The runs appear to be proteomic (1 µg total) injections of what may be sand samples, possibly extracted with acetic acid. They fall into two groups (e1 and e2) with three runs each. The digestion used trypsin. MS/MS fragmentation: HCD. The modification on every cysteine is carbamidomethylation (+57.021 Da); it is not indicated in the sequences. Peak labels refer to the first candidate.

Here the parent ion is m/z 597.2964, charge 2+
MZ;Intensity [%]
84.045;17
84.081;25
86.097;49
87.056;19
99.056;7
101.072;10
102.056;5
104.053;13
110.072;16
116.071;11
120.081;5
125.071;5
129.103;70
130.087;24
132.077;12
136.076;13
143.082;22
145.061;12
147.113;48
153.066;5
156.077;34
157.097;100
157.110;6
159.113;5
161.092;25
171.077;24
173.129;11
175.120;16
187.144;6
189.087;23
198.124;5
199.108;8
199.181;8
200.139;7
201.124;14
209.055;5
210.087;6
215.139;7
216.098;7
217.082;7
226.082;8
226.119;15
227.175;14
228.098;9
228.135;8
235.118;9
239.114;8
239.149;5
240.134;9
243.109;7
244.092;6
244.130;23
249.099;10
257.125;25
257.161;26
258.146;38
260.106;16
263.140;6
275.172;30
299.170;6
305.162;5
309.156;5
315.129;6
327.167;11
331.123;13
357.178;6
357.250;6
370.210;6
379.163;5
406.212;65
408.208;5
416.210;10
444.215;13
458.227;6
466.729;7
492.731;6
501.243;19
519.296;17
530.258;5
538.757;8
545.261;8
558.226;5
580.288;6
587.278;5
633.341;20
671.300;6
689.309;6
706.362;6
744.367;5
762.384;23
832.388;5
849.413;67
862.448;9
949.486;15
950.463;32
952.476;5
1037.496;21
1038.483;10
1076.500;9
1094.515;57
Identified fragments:
| m/z | ion |
|---|---|
| 147.113 | y1 |
| 275.172 | y2 |
| 406.212 | y3 |
| 519.296 | y4 |
| 633.341 | y5 |
| 762.384 | y6 |
| 849.413 | y7 |
| 950.463 | y8 |
| 1037.496 | y9 |
| 1094.515 | y10 |
| 157.097 | b2 |
| 244.130 | b3 |
| 130.087 | y1-17 |
| 257.161 | y2-18 |
| 258.146 | y2-17 |
| 744.367 | y6-18 |
| 832.388 | y7-17 |
| 416.210 | y7-18(2+) |
| 466.729 | y8-18(2+) |
| 1076.500 | y10-18 |
| 538.757 | y10-18(2+) |
| 226.119 | b3-18 |
| 327.167 | b4-18 |
| 129.103 | a2 |
| 145.061 | int. GS |
| 161.092 | int. ST-28 |
| 171.077 | int. ST-18 |
| 189.087 | int. ST |
| 200.139 | int. NI-28 |
| 216.098 | int. EN-28 |
| 217.082 | int. SE |
| 226.082 | int. EN-18 |
| 228.135 | int. NI |
| 244.092 | int. EN |
| 260.106 | int. MQ |
| 331.123 | int. SEN |
| 357.178 | int. ENI |
| 84.045 | imm(E-18) |
| 84.081 | imm(K-17) |
| 86.097 | imm(L/I) |
| 87.056 | imm(N) |
| 101.072 | imm(Q) |
| 102.056 | imm(E) |
| 104.053 | imm(M) |
Likeliest peptide: VGSTSENIMQK [0.99]
Mods: none
Formula: C48H84N14O19S
Cleavages seen: 10 of 10
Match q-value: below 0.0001
Precursor neutral mass: 1192.578 Da
Residues the ladder does not order: none